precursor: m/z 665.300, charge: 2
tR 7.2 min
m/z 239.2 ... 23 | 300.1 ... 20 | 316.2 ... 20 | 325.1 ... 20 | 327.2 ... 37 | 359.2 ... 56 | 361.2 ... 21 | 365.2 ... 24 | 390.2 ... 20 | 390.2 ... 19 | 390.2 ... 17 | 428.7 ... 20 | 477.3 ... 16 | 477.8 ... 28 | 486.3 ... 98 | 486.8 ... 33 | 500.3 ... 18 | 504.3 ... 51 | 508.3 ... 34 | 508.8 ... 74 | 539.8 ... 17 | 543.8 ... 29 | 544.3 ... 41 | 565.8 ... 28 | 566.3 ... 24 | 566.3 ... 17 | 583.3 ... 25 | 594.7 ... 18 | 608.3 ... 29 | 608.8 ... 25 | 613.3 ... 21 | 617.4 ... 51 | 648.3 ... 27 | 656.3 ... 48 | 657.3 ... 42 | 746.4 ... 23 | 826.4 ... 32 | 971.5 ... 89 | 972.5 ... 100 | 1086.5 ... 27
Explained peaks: [(359.2, "b3"), (390.2, "y3"), (428.7, "y7-H2O(2+)"), (477.3, "y8-H2O(2+)"), (486.3, "y8(2+) or y4-H2O"), (504.3, "y4"), (543.8, "y9(2+)"), (566.3, "b5-H2O"), (608.3, "y10(2+)"), (617.4, "y5"), (656.3, "p-H2O(2+)"), (746.4, "y6"), (826.4, "b7"), (971.5, "y8"), (1086.5, "y9")]
Best match: NEDPQEINDQK - 99%
PTMs: none; Molecular formula: C53H84N16O24; Calculated mass: 1328.5844 Da; Protein match: ATP-dependent bile acid permease (YBT1, P32386); Location: 451-461; Organism: Saccharomyces cerevisiae; Precursor neutral mass: 1328.585 Da; Peptide ends: one end was not made by the enzyme

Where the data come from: The sample under study is from Saccharomyces cerevisiae. Conditions of this sample: strain: BY4741; material: isolated vacuoles; genotype: wild type; time: stationary phase. The digest was prepared with trypsin. Fragment m/z values are accurate only to about 0.5.